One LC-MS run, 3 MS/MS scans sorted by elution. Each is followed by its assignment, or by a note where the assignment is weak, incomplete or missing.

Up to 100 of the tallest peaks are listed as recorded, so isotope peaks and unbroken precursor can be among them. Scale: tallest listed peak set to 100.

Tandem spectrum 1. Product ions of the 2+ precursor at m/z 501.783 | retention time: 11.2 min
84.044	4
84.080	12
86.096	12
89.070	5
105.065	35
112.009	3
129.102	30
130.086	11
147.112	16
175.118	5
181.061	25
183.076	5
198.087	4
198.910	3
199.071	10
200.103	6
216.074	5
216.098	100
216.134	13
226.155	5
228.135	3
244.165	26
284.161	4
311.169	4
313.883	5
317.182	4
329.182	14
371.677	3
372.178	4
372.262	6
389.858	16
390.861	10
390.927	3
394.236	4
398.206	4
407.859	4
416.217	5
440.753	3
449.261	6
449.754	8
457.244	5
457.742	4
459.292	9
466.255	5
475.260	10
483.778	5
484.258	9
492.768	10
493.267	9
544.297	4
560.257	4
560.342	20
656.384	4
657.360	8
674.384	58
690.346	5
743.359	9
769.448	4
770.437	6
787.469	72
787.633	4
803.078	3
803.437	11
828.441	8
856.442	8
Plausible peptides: {"SAGAKESPKK": 0.70, "SGAAKESPKK": 0.05}
Peak labels for the leading candidate: y1 +K 147.112, y3 +PK 372.262, y4 +S 459.292, y7 +AKE 787.469, y7++ 394.236, b3 +SAG 216.098, b9 856.442, y1-H2O 129.102, y1-NH3 130.086, y7-H2O 769.448, y7-NH3 770.437, y9-H2O++ 449.261, y9-NH3++ 449.754, b3-H2O 198.087, b5-NH3 398.206, AGA internal 200.103, AKE-H2O internal 311.169, AKE internal 329.182, AKES internal 416.217, imm(E-H2O) 84.044, imm(K-NH3) 84.080

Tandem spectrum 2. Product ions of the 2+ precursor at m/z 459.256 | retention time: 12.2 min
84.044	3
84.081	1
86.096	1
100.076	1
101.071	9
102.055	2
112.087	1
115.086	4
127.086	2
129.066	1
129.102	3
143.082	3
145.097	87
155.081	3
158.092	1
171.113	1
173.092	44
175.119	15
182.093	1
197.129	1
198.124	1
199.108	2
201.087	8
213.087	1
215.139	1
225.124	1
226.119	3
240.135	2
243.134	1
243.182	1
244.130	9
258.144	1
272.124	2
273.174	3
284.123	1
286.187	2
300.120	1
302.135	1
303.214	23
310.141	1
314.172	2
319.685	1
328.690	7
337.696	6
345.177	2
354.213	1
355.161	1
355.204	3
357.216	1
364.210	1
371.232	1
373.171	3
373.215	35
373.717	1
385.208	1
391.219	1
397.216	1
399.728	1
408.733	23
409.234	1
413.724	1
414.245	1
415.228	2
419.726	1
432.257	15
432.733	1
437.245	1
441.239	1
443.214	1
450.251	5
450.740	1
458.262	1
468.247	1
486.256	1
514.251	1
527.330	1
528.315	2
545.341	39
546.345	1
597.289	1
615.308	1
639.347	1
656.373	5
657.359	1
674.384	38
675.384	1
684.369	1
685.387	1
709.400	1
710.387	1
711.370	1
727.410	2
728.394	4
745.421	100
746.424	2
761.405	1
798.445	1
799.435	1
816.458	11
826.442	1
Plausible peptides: {"TAAELEKR": 0.99}
Mods: none
Protein: Protein RETICULATA-RELATED 4 (KIW84_074924, A0A9D5A168)
Position in protein: 177-184
Taxon: Pisum sativum
Stretches of unproven order: none
Peak labels: y1 +R 175.119, y2 +K 303.214, y3 +E 432.257, y4 +L 545.341, y4++ 273.174, y5 +E 674.384, y5++ 337.696, y6 +A 745.421, y6++ 373.215, y7 +A 816.458, y7++ 408.733, b2 +TA 173.092, b3 +A 244.130, b4 +E 373.171, b5 +L 486.256, y1-NH3 158.092, y2-NH3 286.187, y3-H2O 414.245, y3-NH3 415.228, y4-H2O 527.330, y4-NH3 528.315, y5-H2O 656.373, y5-NH3 657.359, y5-H2O++ 328.690, y6-H2O 727.410, y6-NH3 728.394, y6-H2O++ 364.210, y7-H2O 798.445, y7-NH3 799.435, y7-H2O++ 399.728, b2-H2O 155.081, b3-H2O 226.119, b4-H2O 355.161, b5-H2O 468.247, b6-H2O 597.289, a2 145.097, a4 345.177, a5 458.262, prec-H2O++ 450.251, prec-NH3++ 450.740, AA-CO internal 115.086, AA internal 143.082, AE internal 201.087, EL-CO internal 215.139, EL-H2O internal 225.124, EK-H2O internal 240.135, EL internal 243.134, EK internal 258.144, AAE internal 272.124, AEL internal 314.172, LEK internal 371.232, AAEL internal 385.208, AELE internal 443.214, imm(E-H2O) 84.044, imm(K-NH3) 84.081, imm(L/I) 86.096, imm(E) 102.055, imm(R-NH3) 112.087, y6++ isotope 373.717, y7++ isotope 409.234, y4 isotope 546.345, y5 isotope 675.384, y6 isotope 746.424

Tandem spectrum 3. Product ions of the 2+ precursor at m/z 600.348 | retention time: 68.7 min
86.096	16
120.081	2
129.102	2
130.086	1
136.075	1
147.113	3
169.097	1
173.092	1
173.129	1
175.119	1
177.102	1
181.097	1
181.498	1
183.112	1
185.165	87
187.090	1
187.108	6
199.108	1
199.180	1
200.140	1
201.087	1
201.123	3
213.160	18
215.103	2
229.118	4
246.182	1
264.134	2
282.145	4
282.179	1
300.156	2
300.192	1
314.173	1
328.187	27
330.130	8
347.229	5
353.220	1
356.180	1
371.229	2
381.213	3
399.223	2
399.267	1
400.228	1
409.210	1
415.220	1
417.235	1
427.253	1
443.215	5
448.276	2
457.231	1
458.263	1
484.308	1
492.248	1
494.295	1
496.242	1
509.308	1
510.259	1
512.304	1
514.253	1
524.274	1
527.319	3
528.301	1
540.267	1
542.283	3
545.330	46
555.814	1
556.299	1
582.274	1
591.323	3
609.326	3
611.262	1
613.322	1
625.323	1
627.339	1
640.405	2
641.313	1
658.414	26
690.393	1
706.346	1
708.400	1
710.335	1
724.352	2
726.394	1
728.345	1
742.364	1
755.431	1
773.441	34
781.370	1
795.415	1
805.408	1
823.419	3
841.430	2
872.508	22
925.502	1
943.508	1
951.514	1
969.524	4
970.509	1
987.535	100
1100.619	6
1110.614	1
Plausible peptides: {"VIDVDLPTTVK": 0.99}
Mods: none
Protein: Translation elongation factor P/YeiP central domain-containing protein (KIW84_033927, A0A9D4Y1D4)
Position in protein: 169-179
Taxon: Pisum sativum
Stretches of unproven order: none
Peak labels: y1 +K 147.113, y2 +V 246.182, y3 +T 347.229, y4 +T 448.276, y5 +P 545.330, y6 +L 658.414, y7 +D 773.441, y8 +V 872.508, y9 +D 987.535, y10 +I 1100.619, b2 +VI 213.160, b3 +D 328.187, b4 +V 427.253, b5 +D 542.283, y1-H2O 129.102, y1-NH3 130.086, y5-H2O 527.319, y5-NH3 528.301, y6-H2O 640.405, y7-H2O 755.431, y9-H2O 969.524, y9-NH3 970.509, b5-H2O 524.274, a2 185.165, a3 300.192, TV-CO internal 173.129, PT-H2O internal 181.097, TV-H2O internal 183.112, DV-CO internal 187.108, PT internal 199.108, TV internal 201.123, DV internal 215.103, ID internal 229.118, PTT-H2O internal 282.145, PTT internal 300.156, DVD internal 330.130, PTTV internal 399.223, IDVD internal 443.215, imm(L/I) 86.096, PTTV internal isotope 400.228

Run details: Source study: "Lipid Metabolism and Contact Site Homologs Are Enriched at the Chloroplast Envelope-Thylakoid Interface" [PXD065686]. Sample origin: Lathyrus oleraceus. Sample conditions: material: chloroplast membrane fraction; extract: sucrose gradient membrane fraction, in-gel tryptic digest. The protease here was trypsin. Acquired on Orbitrap Eclipse.